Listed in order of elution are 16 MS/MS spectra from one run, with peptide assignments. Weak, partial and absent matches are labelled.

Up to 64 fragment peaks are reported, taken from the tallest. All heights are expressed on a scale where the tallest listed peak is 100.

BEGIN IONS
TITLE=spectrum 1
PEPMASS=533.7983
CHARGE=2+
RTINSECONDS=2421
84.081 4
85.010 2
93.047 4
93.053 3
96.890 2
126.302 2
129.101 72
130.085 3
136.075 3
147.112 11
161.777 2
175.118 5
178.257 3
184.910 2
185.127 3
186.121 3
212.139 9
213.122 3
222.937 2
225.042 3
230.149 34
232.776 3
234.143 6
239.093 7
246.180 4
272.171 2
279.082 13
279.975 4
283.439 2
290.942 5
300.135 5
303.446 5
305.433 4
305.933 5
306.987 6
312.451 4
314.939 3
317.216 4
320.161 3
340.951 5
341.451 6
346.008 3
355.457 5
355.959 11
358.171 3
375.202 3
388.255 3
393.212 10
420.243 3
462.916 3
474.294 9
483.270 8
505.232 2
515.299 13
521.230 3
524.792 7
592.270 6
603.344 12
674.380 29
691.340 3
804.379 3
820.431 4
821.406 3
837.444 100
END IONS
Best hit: TKYATNAAVK [near certain]
Chemical formula: C47H79N13O15 | Cleavage: one end was not made by the enzyme
Assigned peaks:
84.081,imm. K-NH3
129.101,y1-H2O
130.085,y1-NH3
136.075,imm. Y
147.112,y1
212.139,b2-H2O
213.122,b2-NH3
230.149,b2
246.180,y2
317.216,y3
358.171,int ATNA
375.202,b3-H2O
388.255,y4
393.212,b3
483.270,y9++
524.792,parent-H2O++
603.344,y6
674.380,y7
804.379,b8-NH3
821.406,b8
837.444,y8

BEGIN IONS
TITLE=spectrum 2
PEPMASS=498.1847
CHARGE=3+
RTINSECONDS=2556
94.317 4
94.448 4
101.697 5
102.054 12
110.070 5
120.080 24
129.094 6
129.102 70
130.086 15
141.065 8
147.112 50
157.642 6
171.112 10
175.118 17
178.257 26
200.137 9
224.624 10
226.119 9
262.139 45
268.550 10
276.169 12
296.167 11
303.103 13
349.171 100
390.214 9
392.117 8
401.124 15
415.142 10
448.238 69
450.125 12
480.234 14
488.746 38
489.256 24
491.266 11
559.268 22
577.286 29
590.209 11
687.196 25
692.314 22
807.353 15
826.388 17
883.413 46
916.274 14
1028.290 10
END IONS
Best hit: FKNEDNDEVSDK plus an iron(III) ion in place of three protons (+52.911 Da), site not determined [very likely]
Assigned peaks:
102.054,imm. E
120.080,imm. F
129.102,y1-H2O
130.086,y1-NH3
147.112,y1
224.624,y4++
262.139,y2
276.169,b2
349.171,y3
390.214,b3
392.117,b6-H2O++
401.124,b6++
448.238,y4
450.125,b7-NH3++
559.268,y5-H2O
577.286,y5
687.196,b5
692.314,y6
916.274,b7
1028.290,b8-NH3

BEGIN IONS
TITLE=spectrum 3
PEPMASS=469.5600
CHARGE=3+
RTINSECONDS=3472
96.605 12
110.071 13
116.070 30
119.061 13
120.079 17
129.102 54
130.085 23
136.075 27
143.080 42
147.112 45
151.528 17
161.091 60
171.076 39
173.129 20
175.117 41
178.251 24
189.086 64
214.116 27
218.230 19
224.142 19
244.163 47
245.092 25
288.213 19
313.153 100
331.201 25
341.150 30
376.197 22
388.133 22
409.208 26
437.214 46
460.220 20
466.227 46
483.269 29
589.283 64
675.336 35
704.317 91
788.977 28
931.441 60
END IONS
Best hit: STSTVNLN(+0.98)NHYR [long shot]
Assigned peaks:
110.071,imm. H
136.075,imm. Y
161.091,a2
171.076,b2-H2O
175.117,y1
189.086,b2
409.208,y6++
466.227,y7++
589.283,y4
704.317,y5
931.441,y7

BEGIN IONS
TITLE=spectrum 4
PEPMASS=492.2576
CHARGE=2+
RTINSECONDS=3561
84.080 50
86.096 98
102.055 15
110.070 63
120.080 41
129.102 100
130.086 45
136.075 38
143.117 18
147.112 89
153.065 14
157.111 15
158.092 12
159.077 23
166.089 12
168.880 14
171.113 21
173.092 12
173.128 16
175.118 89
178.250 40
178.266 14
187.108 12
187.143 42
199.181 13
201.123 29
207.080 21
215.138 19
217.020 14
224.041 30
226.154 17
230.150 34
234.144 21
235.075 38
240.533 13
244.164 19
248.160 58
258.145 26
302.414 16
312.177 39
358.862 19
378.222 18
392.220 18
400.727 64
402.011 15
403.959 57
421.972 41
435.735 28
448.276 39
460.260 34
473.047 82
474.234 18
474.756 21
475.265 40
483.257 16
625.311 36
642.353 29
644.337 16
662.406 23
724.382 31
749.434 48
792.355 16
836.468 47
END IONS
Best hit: M(+15.99)SSTLSLTK [near certain]
Chemical formula: C40H74N10O16S | Cleavage: one end was not made by the enzyme
Assigned peaks:
84.080,imm. K-NH3
86.096,imm. L/I
129.102,y1-H2O
130.086,y1-NH3
147.112,y1
207.080,a2
230.150,y2-H2O
235.075,b2
248.160,y2
448.276,y4
460.260,parent-CH4SO++
483.257,parent-H2O++
662.406,y6
749.434,y7
836.468,y8

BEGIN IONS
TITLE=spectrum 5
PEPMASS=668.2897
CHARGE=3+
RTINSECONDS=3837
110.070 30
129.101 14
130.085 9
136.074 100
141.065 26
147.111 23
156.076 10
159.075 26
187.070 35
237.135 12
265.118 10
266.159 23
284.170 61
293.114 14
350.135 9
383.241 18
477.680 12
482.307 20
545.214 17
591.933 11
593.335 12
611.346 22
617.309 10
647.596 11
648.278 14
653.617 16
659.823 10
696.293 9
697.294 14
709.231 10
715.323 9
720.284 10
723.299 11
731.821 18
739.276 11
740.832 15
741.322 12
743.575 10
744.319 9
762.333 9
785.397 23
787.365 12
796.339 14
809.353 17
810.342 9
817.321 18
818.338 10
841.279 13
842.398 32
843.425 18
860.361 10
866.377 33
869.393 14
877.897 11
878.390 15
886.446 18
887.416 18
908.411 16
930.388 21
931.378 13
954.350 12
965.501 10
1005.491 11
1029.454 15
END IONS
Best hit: ADYESHNLYTC(+71.04)EVVHK + an aluminium ion in place of three protons (+23.958 Da) (site open) [toss-up]
Assigned peaks:
110.070,imm. H
129.101,y1-H2O
130.085,y1-NH3
136.074,imm. Y
147.111,y1
159.075,a2
187.070,b2
237.135,int VH
265.118,int YT
266.159,y2-H2O
284.170,y2
350.135,b3
383.241,y3
477.680,b8++
482.307,y4
593.335,y5-H2O
611.346,y5
785.397,y6
841.279,b7
860.361,b14++
886.446,y7
954.350,b8

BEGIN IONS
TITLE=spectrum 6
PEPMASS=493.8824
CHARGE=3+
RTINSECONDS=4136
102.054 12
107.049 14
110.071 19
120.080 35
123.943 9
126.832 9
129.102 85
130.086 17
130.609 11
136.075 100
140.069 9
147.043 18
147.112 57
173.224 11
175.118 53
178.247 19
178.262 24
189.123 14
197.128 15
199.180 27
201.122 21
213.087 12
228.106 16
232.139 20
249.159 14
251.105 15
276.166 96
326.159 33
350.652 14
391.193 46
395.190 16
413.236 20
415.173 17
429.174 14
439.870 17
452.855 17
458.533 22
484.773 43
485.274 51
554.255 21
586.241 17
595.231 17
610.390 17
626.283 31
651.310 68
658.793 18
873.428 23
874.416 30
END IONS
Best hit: YKELIEPYDTR with an iron(III) ion in place of three protons (+52.911 Da); the site is not settled [very likely]
Assigned peaks:
102.054,imm. E
136.075,imm. Y
175.118,y1
276.166,y2
326.159,y5++
350.652,b5++
391.193,y3
415.173,b6++
554.255,y4
651.310,y5
658.793,y10++

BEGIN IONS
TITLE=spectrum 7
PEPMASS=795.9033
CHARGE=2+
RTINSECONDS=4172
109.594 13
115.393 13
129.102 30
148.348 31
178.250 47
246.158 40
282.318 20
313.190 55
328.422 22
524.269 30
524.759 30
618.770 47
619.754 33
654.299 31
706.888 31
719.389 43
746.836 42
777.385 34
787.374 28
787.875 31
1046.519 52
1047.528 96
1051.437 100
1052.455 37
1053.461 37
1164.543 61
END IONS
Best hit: ALQLISC[+71.0371]DADKDAR selected as M+1 [toss-up]
Assigned peaks:
246.158,y2
313.190,b3
1051.437,y9
1164.543,y10

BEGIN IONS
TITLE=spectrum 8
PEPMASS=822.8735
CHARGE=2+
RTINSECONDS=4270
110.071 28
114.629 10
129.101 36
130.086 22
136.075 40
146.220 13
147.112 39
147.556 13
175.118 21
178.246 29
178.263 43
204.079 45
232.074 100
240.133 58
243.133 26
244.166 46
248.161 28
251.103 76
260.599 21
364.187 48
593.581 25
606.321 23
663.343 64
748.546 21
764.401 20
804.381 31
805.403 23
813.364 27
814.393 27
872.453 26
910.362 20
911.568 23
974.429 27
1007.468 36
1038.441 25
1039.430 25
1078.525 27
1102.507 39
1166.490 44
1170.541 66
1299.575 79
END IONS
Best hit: GC[+71.0371]IEYENTGPNFTK selected as M+1 [very likely]
Assigned peaks:
129.101,y1-H2O
130.086,y1-NH3
136.075,imm. Y
147.112,y1
204.079,a2
232.074,b2
243.133,int IE
248.161,y2
606.321,y5
663.343,y6
764.401,y7
813.364,parent-H2O++
1007.468,y9
1170.541,y10
1299.575,y11

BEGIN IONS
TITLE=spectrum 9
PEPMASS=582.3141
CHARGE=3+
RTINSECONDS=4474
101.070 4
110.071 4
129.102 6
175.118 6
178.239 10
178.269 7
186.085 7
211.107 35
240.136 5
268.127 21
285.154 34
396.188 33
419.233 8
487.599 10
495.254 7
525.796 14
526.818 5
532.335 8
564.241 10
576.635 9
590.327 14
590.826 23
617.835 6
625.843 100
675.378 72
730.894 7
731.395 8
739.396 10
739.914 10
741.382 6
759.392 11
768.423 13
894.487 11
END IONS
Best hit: IN(-17.03)GQVAERPQHLIMR [toss-up] / INGQ(-17.03)VAERPQHLIMR [long shot]
The fragments leave the site open.
Assigned peaks for the leading candidate:
101.070,imm. Q
110.071,imm. H
175.118,y1
186.085,int GQ
211.107,b2
240.136,a3
268.127,b3
285.154,int GQV
396.188,b4
495.254,b5
525.796,y8++
532.335,y4
576.635,parent-NH3+++
590.327,y9++
625.843,y10++
675.378,y11++
730.894,y12-NH3++
731.395,y12-NH3++ isotope
739.396,y12++
759.392,y13-NH3++
894.487,y7

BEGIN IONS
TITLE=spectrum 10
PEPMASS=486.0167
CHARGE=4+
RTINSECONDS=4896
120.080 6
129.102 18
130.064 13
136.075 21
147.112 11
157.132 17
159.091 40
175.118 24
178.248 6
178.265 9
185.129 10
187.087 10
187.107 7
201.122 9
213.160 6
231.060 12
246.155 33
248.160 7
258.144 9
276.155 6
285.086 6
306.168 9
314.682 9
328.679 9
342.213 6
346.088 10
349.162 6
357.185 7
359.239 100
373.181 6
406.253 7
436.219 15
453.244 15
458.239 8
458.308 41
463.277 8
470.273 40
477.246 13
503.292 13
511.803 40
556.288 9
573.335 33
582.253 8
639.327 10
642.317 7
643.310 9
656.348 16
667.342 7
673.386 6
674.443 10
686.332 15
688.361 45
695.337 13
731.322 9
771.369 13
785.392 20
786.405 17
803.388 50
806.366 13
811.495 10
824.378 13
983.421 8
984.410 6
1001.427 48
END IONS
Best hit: NKEVN(+0.98)GYIPNHLISLTK [likely] / N(+0.98)KEVNGYIPNHLISLTK [long shot]
The fragments leave the site open.
Assigned peaks for the leading candidate:
129.102,y1-H2O
136.075,imm. Y
147.112,y1
248.160,y2
406.253,y7++
453.244,b4-H2O
463.277,y8++
503.292,y9-NH3++
511.803,y9++
643.310,b6
674.443,y6
806.366,b7
811.495,y7

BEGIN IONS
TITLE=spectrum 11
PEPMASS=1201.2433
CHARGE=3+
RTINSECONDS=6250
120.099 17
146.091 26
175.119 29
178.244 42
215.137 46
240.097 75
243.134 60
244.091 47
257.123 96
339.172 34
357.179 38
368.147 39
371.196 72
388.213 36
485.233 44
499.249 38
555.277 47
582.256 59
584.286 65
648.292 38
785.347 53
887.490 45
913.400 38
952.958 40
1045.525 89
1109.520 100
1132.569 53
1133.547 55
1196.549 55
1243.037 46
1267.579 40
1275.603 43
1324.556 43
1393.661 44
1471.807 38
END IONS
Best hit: LEQQVNELVNSINSEYGNLNFSPVQHYYM(+15.99)R [toss-up]
Assigned peaks:
175.119,y1
215.137,a2
243.134,b2
357.179,int NEL
371.196,b3
485.233,int EQQV
499.249,b4
584.286,y4-CH4SO
648.292,y4
785.347,y5
913.400,y6
952.958,y15++
1045.525,y8-CH4SO
1109.520,y8
1196.549,y9
1393.661,y11-CH4SO

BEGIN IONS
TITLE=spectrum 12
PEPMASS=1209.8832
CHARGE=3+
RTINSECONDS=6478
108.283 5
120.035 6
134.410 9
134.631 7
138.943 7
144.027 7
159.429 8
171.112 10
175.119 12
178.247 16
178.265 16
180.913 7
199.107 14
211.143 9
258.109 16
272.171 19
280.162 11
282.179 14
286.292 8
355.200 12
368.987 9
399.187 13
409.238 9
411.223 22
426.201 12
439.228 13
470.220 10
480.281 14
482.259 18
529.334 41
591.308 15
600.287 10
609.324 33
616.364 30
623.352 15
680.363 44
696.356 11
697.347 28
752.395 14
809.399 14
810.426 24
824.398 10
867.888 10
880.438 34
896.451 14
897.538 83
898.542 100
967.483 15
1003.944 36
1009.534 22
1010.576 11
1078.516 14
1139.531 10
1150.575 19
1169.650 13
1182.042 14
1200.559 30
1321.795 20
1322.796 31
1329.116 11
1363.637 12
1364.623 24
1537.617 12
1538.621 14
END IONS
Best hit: VEENGTWTLFSPTSAPGLSDC[+71.0371]YGDEFEALYTR selected as M+1 [very likely]
Assigned peaks:
175.119,y1
439.228,y3
623.352,y5
752.395,y6
1003.944,y17++
1182.042,y21++
1200.559,y10
1363.637,y11

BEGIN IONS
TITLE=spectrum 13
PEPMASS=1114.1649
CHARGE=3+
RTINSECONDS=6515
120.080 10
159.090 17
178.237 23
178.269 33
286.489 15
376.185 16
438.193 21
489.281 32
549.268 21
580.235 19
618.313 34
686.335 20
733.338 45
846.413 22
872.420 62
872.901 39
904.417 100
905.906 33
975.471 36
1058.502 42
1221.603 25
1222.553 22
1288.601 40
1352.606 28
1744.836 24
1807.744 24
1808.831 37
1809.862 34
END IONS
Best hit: WTYEEFESFTNVPN(+0.98)GSVM(+15.99)VMELDESINR [toss-up] / WTYEEFESFTNVPNGSVMVM(+15.99)ELDESINR selected as M+1 [long shot] / WTYEEFESFTNVPNGSVM(+15.99)VMELDESINR selected as M+1 [long shot]
Assigned peaks for the leading candidate:
120.080,imm. F
159.090,imm. W
489.281,y4
580.235,b4
618.313,y5
733.338,y6
846.413,y7
904.417,y16++
975.471,y8
1288.601,y11-CH4SO
1352.606,y11

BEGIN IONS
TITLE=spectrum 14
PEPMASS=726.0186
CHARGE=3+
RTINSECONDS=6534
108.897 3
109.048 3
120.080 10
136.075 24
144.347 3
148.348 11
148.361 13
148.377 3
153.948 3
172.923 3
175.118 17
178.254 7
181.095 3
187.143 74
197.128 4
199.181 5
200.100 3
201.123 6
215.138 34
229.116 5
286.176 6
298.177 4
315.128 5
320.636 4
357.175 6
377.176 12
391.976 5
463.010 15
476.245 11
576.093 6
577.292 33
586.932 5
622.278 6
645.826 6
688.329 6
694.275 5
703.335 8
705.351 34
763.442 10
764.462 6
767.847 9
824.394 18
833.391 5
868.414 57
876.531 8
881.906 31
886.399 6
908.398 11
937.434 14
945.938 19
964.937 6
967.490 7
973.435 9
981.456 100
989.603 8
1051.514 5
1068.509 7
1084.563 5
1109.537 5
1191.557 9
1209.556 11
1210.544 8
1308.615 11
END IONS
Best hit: TLAQDLEDLSTVYQTVSDR + a sodium ion in place of a proton (+21.982 Da) (site open) [very likely]
Assigned peaks:
136.075,imm. Y
175.118,y1
187.143,a2
197.128,b2-H2O
201.123,int LS
215.138,b2
229.116,int DL
286.176,b3
315.128,int AQD
357.175,int QDL
377.176,y3
476.245,y4
577.292,y5
688.329,y6-NH3
703.335,y12++
705.351,y6
767.847,y13++
824.394,y14++
868.414,y7
881.906,y15++
908.398,b8
945.938,y16++
967.490,y8
981.456,y17++
1051.514,y9-NH3
1191.557,b11-H2O
1209.556,b11
1308.615,b12

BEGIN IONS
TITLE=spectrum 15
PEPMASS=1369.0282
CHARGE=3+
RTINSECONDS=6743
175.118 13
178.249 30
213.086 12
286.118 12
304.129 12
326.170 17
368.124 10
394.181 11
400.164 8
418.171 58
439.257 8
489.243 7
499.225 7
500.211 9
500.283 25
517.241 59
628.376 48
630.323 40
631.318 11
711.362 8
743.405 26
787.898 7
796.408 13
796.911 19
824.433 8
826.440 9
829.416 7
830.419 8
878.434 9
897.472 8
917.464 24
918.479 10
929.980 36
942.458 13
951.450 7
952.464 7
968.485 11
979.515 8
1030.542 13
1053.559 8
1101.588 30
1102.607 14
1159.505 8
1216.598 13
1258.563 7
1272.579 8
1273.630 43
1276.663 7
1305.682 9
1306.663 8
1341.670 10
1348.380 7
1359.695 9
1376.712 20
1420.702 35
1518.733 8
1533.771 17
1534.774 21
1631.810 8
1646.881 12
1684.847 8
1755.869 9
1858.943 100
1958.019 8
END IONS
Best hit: (+42.01)-FNNVLLTADKFASAGYM(+15.99)VFVPDILFGDAISSDKPIDR [likely]
Assigned peaks:
175.118,y1
213.086,int PD
286.118,b2-H2O
304.129,b2
326.170,int PDI
368.124,int GYM(+15.99)
394.181,int M(+15.99)VF
400.164,b3-H2O
418.171,b3
439.257,int PDIL
489.243,a4
499.225,b4-H2O
500.211,b4-NH3
500.283,y4
517.241,b4
628.376,y5
630.323,b5
743.405,b6
787.898,b15-NH3++
796.408,b15++
796.911,b15++ isotope
826.440,b7-H2O
897.472,b8-H2O
917.464,y8
929.980,y17++
942.458,b17-H2O++
951.450,b17++
979.515,y18++
1030.542,y9
1101.588,y10
1216.598,y11
1273.630,y12
1305.682,b11
1359.695,b12-NH3
1376.712,b12
1420.702,y13
1533.771,y14
1534.774,b14
1646.881,y15
1858.943,y17
1958.019,y18

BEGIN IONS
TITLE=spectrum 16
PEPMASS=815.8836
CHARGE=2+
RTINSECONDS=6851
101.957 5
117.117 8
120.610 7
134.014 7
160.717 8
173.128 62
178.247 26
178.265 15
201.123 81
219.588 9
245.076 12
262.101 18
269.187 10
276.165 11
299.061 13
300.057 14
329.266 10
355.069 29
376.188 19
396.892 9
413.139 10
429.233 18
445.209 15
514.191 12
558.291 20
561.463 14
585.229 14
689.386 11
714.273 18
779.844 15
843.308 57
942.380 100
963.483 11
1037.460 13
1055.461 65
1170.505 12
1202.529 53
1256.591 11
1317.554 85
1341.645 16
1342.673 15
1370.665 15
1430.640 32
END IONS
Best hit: SLIDFLVEEATLNE, carrying a potassium ion in place of a proton (+37.956 Da) at an undetermined site [very likely]
Assigned peaks:
173.128,a2
201.123,b2
300.057,y2
376.188,int IDF
413.139,y3
429.233,b4
514.191,y4
558.291,b5-H2O
585.229,y5
689.386,b6
714.273,y6
843.308,y7
942.380,y8
1037.460,y9-H2O
1055.461,y9
1202.529,y10
1317.554,y11
1430.640,y12

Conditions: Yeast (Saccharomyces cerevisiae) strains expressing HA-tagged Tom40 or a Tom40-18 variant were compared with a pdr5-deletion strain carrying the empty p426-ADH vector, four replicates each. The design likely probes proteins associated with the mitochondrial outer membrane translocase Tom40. The enzyme used for digestion was trypsin. Tandem mass spectra were obtained by HCD.